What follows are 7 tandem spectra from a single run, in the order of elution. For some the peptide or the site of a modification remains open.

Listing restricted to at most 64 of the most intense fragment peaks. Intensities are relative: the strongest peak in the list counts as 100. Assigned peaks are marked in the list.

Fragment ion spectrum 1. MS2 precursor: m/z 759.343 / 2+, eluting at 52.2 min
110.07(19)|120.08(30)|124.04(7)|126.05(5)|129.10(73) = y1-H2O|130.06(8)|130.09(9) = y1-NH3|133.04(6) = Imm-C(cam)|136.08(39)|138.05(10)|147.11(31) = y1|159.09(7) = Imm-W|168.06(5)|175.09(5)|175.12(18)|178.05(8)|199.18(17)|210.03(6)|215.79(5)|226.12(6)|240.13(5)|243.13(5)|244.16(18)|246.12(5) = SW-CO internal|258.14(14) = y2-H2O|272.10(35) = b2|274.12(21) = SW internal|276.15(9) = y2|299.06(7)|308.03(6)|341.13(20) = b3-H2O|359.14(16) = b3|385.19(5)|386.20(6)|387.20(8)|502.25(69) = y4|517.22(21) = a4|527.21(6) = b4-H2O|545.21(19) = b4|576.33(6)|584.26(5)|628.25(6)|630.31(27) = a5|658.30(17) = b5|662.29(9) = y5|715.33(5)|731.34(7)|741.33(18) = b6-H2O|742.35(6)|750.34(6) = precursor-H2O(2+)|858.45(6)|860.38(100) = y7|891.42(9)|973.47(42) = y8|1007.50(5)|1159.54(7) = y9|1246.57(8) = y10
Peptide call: C[Pyro-carbamidomethyl]KSWITPC[Carbamidomethyl]PEEK [0.75] / something else [0.25]

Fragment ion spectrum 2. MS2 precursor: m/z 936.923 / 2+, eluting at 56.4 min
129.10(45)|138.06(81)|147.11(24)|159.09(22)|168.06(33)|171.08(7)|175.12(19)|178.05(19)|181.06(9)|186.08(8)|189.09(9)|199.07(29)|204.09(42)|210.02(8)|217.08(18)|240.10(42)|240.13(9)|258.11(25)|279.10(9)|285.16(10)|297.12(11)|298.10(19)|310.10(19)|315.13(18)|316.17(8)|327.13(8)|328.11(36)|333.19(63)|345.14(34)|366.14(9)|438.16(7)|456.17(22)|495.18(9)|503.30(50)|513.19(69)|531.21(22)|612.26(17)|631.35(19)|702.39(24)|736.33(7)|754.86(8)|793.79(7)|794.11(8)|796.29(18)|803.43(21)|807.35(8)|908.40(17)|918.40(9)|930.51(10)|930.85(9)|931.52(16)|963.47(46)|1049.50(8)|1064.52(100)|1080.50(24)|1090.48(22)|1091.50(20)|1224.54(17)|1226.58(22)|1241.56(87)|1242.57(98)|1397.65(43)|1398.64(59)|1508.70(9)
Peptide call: no confident match

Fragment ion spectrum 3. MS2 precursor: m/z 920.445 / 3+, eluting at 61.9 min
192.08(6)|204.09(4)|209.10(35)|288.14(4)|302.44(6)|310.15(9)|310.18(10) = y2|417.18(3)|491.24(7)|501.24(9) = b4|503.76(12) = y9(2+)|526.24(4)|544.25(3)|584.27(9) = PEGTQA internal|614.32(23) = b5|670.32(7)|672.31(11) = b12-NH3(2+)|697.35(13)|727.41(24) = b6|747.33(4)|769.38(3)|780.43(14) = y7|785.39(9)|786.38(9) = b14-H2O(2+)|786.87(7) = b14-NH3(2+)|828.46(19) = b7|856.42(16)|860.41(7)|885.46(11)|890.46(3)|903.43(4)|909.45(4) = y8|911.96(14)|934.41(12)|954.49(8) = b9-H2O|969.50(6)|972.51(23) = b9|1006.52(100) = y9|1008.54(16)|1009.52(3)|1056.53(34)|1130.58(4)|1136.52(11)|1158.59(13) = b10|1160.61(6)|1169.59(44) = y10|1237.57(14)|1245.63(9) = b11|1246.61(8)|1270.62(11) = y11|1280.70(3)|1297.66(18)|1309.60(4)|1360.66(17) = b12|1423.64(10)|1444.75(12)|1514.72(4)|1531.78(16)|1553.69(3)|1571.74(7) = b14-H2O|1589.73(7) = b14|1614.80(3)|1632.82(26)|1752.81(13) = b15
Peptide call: RNTEILTGSWSDQTYPEGTQAIYK as its M+1 isotope [0.90]

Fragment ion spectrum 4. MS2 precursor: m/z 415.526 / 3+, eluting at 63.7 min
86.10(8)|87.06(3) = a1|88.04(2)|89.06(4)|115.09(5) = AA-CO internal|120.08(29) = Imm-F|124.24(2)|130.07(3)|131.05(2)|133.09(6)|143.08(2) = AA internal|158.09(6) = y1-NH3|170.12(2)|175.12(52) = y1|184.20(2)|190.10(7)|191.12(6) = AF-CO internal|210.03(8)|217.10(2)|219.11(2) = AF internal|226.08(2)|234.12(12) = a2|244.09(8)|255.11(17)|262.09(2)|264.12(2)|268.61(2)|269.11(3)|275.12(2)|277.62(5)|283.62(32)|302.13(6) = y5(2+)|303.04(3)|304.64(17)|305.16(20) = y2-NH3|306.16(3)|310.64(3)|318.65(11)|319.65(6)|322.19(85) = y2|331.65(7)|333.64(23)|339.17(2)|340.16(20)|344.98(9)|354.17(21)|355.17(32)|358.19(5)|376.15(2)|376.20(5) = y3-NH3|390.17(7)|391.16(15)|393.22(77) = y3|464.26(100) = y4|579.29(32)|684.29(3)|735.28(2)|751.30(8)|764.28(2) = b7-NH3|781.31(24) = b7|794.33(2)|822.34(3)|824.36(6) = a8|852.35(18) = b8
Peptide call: NFPSPVDAAFR, carrying an aluminium ion in place of three protons (+23.958 Da) at an undetermined site [0.90]

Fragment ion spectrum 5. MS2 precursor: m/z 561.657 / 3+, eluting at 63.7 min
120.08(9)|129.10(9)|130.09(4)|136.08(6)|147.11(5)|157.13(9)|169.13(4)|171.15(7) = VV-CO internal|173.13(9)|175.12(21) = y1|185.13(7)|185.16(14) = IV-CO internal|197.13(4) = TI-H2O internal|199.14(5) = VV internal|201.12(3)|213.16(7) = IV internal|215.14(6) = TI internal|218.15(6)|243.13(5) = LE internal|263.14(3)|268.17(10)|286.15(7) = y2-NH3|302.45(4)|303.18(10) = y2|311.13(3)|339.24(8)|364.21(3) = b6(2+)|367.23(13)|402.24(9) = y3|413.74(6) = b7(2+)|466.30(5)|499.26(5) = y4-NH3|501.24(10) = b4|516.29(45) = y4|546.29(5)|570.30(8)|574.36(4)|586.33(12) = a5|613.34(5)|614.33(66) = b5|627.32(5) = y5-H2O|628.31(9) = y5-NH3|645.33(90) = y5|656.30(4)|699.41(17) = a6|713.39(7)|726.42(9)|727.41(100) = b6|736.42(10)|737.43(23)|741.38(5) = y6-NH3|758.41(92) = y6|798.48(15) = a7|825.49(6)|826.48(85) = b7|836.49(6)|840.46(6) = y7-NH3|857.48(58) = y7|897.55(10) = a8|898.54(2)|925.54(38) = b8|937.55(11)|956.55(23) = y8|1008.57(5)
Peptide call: N[Deamidated]RQTIIVVLENVQR [0.55] / NRQ[Deamidated]TIIVVLENVQR [0.45]
Same sequence; the site is what is uncertain.

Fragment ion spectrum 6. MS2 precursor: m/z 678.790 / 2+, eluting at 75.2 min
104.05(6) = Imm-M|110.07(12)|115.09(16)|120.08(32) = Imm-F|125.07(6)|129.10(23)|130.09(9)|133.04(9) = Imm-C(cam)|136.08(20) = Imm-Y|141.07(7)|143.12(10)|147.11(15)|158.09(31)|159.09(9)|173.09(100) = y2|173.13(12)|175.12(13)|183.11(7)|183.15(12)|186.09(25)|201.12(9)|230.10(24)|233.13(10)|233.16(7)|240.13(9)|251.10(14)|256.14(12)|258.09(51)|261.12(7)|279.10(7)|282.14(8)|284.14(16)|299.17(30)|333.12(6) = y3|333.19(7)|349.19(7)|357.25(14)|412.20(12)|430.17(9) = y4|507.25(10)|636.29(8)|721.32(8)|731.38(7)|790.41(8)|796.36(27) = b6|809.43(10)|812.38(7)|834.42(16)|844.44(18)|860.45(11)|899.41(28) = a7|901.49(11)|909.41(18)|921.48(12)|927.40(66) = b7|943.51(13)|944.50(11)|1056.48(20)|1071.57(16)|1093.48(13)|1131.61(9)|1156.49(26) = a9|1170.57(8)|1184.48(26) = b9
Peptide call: DVRDYFMPC[Carbamidomethyl]PG [0.65] / something else [0.35]

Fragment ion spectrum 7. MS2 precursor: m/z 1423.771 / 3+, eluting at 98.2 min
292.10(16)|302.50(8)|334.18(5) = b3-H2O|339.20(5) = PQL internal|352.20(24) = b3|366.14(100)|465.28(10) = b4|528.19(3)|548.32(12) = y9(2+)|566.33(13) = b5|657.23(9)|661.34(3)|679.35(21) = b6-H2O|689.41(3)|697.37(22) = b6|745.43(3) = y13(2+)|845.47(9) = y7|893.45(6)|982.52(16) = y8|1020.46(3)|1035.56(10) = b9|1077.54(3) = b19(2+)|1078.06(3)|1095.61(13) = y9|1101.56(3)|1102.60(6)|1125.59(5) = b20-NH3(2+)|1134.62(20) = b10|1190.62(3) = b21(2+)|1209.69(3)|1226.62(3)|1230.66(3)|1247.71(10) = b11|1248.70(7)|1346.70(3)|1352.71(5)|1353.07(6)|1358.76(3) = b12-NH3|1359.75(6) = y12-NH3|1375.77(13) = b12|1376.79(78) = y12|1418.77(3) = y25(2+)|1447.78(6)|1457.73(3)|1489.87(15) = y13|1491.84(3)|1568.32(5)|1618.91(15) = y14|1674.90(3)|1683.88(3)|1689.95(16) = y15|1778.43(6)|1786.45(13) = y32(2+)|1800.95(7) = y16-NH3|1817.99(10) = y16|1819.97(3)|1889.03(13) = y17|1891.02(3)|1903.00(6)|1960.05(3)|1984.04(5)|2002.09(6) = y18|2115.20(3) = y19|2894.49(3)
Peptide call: TIHLTMPQLVLQGSYDLQDLLAQAELPAILHTELNLQK as its M+1 isotope [0.70] / TIHLTMPQLVLQGSYDLQ[Deamidated]DLLAQAELPAILHTELNLQK [0.15] / something else [0.15]

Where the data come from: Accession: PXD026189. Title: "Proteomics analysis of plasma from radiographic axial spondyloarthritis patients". Organism(s): Homo sapiens. Plasma proteomics of biologic-naive axial spondyloarthritis patients before and during treatment with the TNF inhibitor adalimumab, sampled at baseline, day 3-5, week 2 and week 14. Patients were classified as responders or non-responders by ASAS20 at week 14 to find markers of treatment effect and response. Conditions of this sample: material: depleted plasma; treatment: adalimumab; clinical group: axial spondyloarthritis, responder. The digesting enzyme was trypsin. The peptides were measured on Q Exactive HF.